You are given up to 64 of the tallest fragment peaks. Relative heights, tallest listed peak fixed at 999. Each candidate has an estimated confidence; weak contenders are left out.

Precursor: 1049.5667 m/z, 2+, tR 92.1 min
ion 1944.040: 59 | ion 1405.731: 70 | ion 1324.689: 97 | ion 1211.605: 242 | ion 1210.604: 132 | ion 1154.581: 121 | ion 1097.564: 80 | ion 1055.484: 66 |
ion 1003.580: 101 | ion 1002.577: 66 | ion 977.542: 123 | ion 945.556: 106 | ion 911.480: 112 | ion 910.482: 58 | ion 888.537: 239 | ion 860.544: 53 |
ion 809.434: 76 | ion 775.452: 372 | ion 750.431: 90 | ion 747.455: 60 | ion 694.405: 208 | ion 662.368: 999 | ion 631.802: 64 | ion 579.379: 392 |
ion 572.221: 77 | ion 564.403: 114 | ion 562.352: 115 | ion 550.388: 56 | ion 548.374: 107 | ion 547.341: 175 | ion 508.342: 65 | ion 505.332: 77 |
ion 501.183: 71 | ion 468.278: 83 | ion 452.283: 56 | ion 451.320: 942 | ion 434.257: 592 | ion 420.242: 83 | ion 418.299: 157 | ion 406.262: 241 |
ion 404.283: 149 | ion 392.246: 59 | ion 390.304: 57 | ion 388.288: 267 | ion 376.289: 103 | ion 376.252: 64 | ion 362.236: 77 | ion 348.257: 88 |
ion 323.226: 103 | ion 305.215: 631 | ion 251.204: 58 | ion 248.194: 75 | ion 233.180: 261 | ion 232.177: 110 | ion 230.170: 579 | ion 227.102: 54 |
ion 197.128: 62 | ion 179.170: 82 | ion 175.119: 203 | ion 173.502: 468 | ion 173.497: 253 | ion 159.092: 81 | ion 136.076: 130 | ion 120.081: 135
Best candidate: [TMTpro]-ELDLLGGWTDDQK[TMTpro]
Reliability: 0.99
Modified residues: a TMTpro tag on the N-terminus and a TMTpro tag on K13 | Formula: C81[13C]14H150N18[15N]4O30 | Intensity explained: 50% | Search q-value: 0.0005 | Precursor neutral mass: 2097.119 Da
Ions assigned: 451.32 = y(1) | 579.38 = y(2) | 694.41 = y(3) | 809.43 = y(4) | 910.48 = y(5) | 1210.60 = y(8) | 434.26 = b(1) | 547.34 = b(2) | 662.37 = b(3) | 775.45 = b(4) | 888.54 = b(5) | 945.56 = b(6) | 1002.58 = b(7) | 562.35 = y(2)-NH3 | 406.26 = a(1) | 747.46 = a(4) | 860.54 = a(5) | 159.09 = W immonium | 305.22 = intact tag

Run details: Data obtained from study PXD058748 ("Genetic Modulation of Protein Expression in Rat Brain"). The analysed material came from Rattus norvegicus. Recorded for this sample: material: whole brain. The peptides come from proteins digested with trypsin. Instrument and fragmentation method: Orbitrap Fusion, HCD.